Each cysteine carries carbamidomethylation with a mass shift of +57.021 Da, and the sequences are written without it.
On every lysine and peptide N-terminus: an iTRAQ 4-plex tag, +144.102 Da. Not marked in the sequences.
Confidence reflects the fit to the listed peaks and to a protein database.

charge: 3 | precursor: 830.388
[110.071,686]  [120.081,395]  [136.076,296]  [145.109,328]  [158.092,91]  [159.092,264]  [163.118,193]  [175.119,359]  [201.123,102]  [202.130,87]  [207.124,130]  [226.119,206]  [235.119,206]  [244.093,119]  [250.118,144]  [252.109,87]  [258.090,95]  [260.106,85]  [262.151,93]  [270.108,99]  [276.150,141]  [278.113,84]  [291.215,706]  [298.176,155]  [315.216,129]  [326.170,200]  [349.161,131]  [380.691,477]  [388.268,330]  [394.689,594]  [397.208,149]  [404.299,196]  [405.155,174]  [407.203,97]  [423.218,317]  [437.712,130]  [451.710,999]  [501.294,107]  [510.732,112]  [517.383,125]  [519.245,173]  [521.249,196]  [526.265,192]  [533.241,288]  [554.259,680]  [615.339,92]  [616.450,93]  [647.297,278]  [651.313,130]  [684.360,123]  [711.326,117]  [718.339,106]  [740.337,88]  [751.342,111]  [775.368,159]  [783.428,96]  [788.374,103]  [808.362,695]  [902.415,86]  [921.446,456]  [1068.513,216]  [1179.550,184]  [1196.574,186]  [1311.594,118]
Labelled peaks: {"175.119": "y1", "262.151": "y2", "521.249": "y4", "751.342": "y6", "808.362": "y7", "921.446": "y8", "1068.513": "y9", "1196.574": "y10", "1311.594": "y11", "276.150": "b1", "423.218": "b2", "554.259": "b3", "651.313": "b4", "788.374": "b5", "394.689": "b5++", "902.415": "b6", "451.710": "b6++", "533.241": "b7++", "647.297": "b9++", "711.326": "b10++", "158.092": "y1-NH3", "405.155": "y3-NH3", "1179.550": "y10-NH3", "526.265": "a3", "207.124": "int(PH-CO)", "235.119": "int(PH)", "244.093": "int(DQ)", "250.118": "int(NY-CO)", "252.109": "int(HN)", "260.106": "int(VC)", "278.113": "int(NY)", "349.161": "int(PHN)", "740.337": "int(PHNYLD)", "110.071": "H immonium", "120.081": "F immonium", "136.076": "Y immonium", "145.109": "intact tag"}
Suggested sequence: MFMPHNYLDQFLGTEVCSR [99%]
Modified residues: only the fixed ones
Molecular formula: C107[13C]3H165N28[15N]O31S3
Theoretical neutral mass: 2488.1459 Da
Backbone bonds with an ion: 16 of 18
Protein's organism: Mus musculus
Residues whose order the peaks leave open: T14-E15, V16-C17

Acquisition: The sample is from Mus musculus. Cleavage enzyme: trypsin. Instrument: Q Exactive.